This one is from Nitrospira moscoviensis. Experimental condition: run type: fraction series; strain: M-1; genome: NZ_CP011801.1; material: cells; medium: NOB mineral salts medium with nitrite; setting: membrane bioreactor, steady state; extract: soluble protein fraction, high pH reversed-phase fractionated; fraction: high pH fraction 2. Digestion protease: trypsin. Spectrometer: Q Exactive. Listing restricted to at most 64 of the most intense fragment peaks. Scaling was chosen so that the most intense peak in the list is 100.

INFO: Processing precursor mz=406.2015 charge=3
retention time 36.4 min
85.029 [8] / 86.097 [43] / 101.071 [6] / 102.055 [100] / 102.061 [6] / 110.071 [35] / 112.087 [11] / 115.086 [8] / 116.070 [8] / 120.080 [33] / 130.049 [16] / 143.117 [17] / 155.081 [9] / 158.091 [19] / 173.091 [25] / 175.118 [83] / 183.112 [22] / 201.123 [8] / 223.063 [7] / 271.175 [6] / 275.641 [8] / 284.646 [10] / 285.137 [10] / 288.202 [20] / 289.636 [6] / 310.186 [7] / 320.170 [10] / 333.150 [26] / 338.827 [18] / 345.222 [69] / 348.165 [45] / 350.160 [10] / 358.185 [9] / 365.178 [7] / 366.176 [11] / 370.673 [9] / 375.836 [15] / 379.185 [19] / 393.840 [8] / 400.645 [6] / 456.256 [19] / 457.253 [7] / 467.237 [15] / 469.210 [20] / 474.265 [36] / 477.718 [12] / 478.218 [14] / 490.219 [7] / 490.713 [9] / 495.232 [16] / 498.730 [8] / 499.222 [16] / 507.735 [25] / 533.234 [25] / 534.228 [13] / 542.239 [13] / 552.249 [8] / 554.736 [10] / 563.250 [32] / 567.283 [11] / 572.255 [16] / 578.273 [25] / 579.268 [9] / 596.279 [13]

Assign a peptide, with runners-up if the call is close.
EVHFTEEGLR, probability 0.99

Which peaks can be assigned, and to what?
| m/z | ion |
|---|---|
| 102.06 | a1 |
| 175.12 | y1 |
| 345.22 | y3 |
| 348.17 | b3-H2O |
| 86.10 | imm L/I |
| 474.27 | y4 |
| 110.07 | imm H |
| 120.08 | imm F |
| 288.20 | y2 |
| 456.26 | y4-H2O |
| 158.09 | y1-NH3 |
| 495.23 | b4-H2O |
| 596.28 | b5-H2O |
| 366.18 | b3 |
| 112.09 | imm R-NH3 |
| 201.12 | a2 |
| 271.18 | y2-NH3 |